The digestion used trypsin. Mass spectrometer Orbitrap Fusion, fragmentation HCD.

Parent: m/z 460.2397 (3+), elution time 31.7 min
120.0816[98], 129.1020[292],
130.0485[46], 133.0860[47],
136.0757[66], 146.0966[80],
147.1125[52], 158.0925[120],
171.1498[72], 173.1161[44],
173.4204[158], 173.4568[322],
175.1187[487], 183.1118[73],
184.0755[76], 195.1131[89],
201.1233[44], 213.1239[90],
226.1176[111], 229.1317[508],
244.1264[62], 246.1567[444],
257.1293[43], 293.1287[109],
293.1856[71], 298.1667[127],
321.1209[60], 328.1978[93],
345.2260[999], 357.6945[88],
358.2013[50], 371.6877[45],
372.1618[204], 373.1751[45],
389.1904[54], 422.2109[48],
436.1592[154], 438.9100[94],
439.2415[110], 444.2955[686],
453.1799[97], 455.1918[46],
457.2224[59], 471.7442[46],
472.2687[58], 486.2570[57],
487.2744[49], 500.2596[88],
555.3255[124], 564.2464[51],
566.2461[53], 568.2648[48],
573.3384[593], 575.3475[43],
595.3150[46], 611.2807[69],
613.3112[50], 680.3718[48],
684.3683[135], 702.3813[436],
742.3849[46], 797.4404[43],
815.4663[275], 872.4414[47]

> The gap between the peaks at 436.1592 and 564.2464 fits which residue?
Here the gap is 128.0872, a match for lysine (K) with its residue mass of 128.0950.

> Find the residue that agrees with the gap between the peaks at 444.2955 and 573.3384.
Gap of 129.0429 observed, consistent with residue mass 129.0426 for glutamate (E).

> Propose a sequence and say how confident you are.
[Acetyl]-MFDKLEEVVAR 0.99

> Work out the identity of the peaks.
120.0816,immonium F
158.0925,y1-NH3
173.1161,y3++
175.1187,y1
229.1317,y2-NH3
246.1567,y2
293.1287,a2
328.1978,y3-NH3
345.2260,y3
436.1592,b3
444.2955,y4
486.2570,int DKLE
555.3255,y5-H2O
564.2464,b4
573.3384,y5
684.3683,y6-H2O
702.3813,y6
815.4663,y7

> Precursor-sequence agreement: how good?
Error in ppm: +0.7 (calculated m/z 460.2394).

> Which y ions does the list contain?
y1, y2, y3, y4, y5, y6 and y7.

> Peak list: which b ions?
b3 and b4.